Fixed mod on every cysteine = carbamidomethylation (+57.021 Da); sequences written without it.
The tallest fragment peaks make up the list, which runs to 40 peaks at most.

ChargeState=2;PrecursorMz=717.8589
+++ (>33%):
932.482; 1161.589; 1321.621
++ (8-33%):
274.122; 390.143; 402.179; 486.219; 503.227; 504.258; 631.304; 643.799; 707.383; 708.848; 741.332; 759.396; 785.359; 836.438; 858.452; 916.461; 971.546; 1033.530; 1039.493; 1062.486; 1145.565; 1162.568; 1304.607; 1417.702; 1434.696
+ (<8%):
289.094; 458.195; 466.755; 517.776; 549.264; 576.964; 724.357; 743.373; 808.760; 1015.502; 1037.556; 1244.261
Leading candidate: ICQTPQGFTVQR
Probability correct: 0.99
Mods: only the fixed ones | Mass error: -3.7 ppm | Intensity explained: 57% | Backbone bonds with an ion: 6 of 11 | Precursor neutral mass: 1433.703 Da
What each peak is:
- y8, 932.482
- y10, 1161.589
- y11, 1321.621
- y9, 1033.530
- y6, 707.383
- y11-17, 1304.607
- precursor-18^2, 708.848
- b4, 503.227
- b2, 274.122
- int(CQT), 390.143
- b7, 785.359
- b3, 402.179
- int(CQ), 289.094
- y8^2, 466.755

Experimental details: Digestion protease: trypsin. The data come from timsTOF Pro.